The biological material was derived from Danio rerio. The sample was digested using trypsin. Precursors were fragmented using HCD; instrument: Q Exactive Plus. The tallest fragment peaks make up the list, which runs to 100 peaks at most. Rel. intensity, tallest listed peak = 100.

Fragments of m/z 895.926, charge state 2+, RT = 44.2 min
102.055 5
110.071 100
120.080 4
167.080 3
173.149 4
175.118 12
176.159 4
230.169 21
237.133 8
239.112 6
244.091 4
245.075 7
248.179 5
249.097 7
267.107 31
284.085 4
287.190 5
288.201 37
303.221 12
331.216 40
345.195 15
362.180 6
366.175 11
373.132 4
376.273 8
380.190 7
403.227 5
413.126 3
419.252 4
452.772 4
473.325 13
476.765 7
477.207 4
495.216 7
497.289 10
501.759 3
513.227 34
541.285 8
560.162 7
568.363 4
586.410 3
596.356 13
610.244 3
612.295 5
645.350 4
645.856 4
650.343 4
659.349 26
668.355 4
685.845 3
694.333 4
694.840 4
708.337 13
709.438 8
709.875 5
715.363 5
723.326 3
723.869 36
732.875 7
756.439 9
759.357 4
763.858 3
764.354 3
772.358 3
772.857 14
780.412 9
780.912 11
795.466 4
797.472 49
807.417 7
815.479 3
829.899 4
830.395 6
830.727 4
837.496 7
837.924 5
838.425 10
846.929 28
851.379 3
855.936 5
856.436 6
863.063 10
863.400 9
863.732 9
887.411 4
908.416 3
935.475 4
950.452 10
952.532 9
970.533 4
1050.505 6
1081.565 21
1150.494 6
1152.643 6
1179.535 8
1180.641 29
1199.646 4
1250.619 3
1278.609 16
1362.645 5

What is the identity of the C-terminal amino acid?
Aspartate, symbol D.

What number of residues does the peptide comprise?
Residues: 13.

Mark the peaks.
imm. E 102.055, imm. H 110.071, tag ion 230.169, VH internal 237.133, HE-CO internal 239.112, QD internal 244.091, DE internal 245.075, HE-H2O internal 249.097, HE internal 267.107, a1 303.221, b1 331.216, HEL-H2O internal 362.180, EVH internal 366.175, QDE internal 373.132, HEL internal 380.190, PS[Phospho]VL internal 477.207, y4-H2O 495.216, b3-H3PO4 497.289, y4 513.227, b4-H3PO4 596.356, y5 612.295, b10-H3PO4++ 659.349, b4 694.333, b10++ 708.337, b5-H3PO4 709.438, y6-H2O 723.326, b11-H3PO4++ 723.869, b11-H2O++ 763.858, b11-H2O++ M+1 764.354, b11++ 772.857, b12-H3PO4++ 780.412, b12-H3PO4++ M+1 780.912, b5 807.417, b6-H3PO4 837.496, p-H3PO4++ 846.929, p-NH3++ 887.411, b6 935.475, b7-H3PO4 952.532, b7 1050.505, b8-H3PO4 1081.565, b8 1179.535, b9-H3PO4 1180.641, a9 1250.619, b9 1278.609, y12-H3PO4 1362.645

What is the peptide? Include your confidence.
[TMT6plex]-TPS[Phospho]VLQDEVHELD, 99%

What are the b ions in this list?
b1, b4, b5, b6, b7, b8, b9, b10 and b11.

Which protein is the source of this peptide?
Metastasis-associated 1 (mta1, A0A2R8RTX5), residues 605 to 617.

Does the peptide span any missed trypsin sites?
Zero.

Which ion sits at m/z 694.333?
That's b4 at m/z 694.333, in other words the first 4 residues (TPSV), charge 1+.